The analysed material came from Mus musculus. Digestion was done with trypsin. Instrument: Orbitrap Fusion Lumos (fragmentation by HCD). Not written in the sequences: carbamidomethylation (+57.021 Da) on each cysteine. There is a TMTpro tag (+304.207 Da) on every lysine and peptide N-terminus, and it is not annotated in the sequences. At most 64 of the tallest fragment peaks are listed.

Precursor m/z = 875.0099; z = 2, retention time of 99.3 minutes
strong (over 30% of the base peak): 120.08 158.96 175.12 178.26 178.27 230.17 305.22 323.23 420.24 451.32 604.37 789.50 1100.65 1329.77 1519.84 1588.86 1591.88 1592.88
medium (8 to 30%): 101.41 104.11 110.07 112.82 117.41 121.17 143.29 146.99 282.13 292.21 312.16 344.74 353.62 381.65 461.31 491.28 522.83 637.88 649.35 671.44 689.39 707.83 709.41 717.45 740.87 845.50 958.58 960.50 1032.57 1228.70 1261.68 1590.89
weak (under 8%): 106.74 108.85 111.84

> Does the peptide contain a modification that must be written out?
Modifications to report: none.

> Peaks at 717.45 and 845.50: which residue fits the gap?
The difference is 128.05, which corresponds to glutamine (Q), residue mass 128.06.

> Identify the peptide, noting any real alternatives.
- DALIQLSESVLTR (high)

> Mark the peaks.
175.12 [y1] | 305.22 [intact tag] | 420.24 [b1] | 491.28 [b2] | 604.37 [b3] | 717.45 [b4] | 845.50 [b5] | 958.58 [b6] | 1032.57 [y9] | 1329.77 [y12]

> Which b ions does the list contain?
b1, b2, b3, b4, b5 and b6.

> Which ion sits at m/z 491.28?
m/z 491.28 represents b2, namely the first 2 residues (DA), charge 1+.